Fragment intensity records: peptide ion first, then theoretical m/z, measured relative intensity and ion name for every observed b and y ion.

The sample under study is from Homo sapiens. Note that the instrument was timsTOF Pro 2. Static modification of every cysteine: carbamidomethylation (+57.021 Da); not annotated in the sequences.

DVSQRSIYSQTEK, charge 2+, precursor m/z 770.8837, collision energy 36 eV
586.29	585	b5
592.29	999	y5
755.36	567	y6
786.41	495	b7
949.47	783	b8
955.47	756	y8
1394.65	675	b12

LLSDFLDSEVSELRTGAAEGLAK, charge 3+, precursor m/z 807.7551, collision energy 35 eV
227.18	559	b2
429.23	550	b4
543.82	488	y11++
576.30	999	b5
588.34	397	y6
608.34	177	y12++
651.85	511	y13++
689.39	617	b6
701.39	440	y14++
716.39	555	y8
765.91	339	y15++
802.91	688	b14++
804.41	234	b7
809.43	750	y16++
817.44	363	y9
866.94	655	y17++
923.48	564	y18++
997.02	765	y19++
1017.50	253	b19++
1054.53	664	y20++
1098.04	803	y21++
1119.56	258	b10
1154.59	683	y22++
1206.59	225	b11
1302.70	134	y13

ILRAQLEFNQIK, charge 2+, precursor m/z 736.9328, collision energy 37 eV
383.28	630	b3
388.26	407	y3
502.30	532	y4
582.37	494	b5
649.37	494	y5
695.46	999	b6
824.50	380	b7
891.49	445	y7
971.57	614	b8
1019.55	320	y8
1085.61	391	b9
1090.59	315	y9
1213.67	228	b10
1326.75	195	b11

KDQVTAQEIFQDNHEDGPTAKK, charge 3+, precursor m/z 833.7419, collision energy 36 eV
301.19	585	y6++
447.29	223	y4
580.80	815	b10++
601.37	522	y6
716.39	414	y7
743.85	668	y13++
800.39	662	y14++
949.93	356	b16++
978.44	643	b17++
982.50	471	y9
1014.98	859	y18++
1096.54	382	y10
1113.01	604	b20++
1128.55	999	y20++
1177.06	363	b21++
1186.06	375	y21++
1288.65	363	b11
1339.62	64	y12

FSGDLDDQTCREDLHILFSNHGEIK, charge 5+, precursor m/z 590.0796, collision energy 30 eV
446.26	577	y4
466.24	628	y8++
520.24	381	b5
522.78	721	y9++
579.32	690	y10++
697.36	381	y6
704.39	999	y12++
784.39	433	y7
931.46	299	y8
1035.02	716	y17++
1044.55	613	y9
1157.63	515	y10

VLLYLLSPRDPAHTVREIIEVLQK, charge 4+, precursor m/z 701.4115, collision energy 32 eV
326.24	999	b3
487.32	787	y4
489.31	494	b4
602.39	878	b5
715.48	827	b6
729.45	605	y6
788.95	626	b14++
816.98	979	y14++
1037.59	928	b18++
1158.66	787	b20++

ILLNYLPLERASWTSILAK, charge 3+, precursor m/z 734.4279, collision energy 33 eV
227.18	823	b2
340.26	572	b3
454.30	459	b4
566.83	459	y10++
617.37	741	b5
648.89	509	b11++
730.45	383	b6
736.42	999	y13++
785.44	559	b13++
792.96	918	y14++
874.49	635	y15++
931.51	817	y16++
988.05	515	y17++
1044.60	685	y18++
1132.65	434	y10

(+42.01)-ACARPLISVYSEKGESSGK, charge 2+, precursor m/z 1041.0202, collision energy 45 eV
378.20	536	y4
564.26	999	y6
1010.55	165	b9
1071.50	728	y10
1260.64	404	b11
1517.78	344	b13
1580.82	351	y15

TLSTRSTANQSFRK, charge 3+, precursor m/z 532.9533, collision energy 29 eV
215.14	242	b2
269.16	364	y4++
303.21	173	y2
333.19	452	y5++
390.21	330	y6++
409.72	320	b8++
450.28	349	y3
537.31	408	y4
648.34	790	y11++
665.37	309	y5
691.86	999	y12++
725.87	382	b13++
748.40	768	y13++
779.42	511	y6
818.44	426	b8
850.45	272	y7
932.48	231	b9
1060.54	242	b10

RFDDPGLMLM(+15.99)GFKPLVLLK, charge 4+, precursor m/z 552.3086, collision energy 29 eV
304.18	559	b2
373.28	999	y3
534.23	766	b4
581.36	573	y10++
637.90	706	y11++
682.49	639	y6
688.30	693	b6
703.42	626	y12++
759.96	466	y13++
788.47	606	y14++
917.47	633	b16++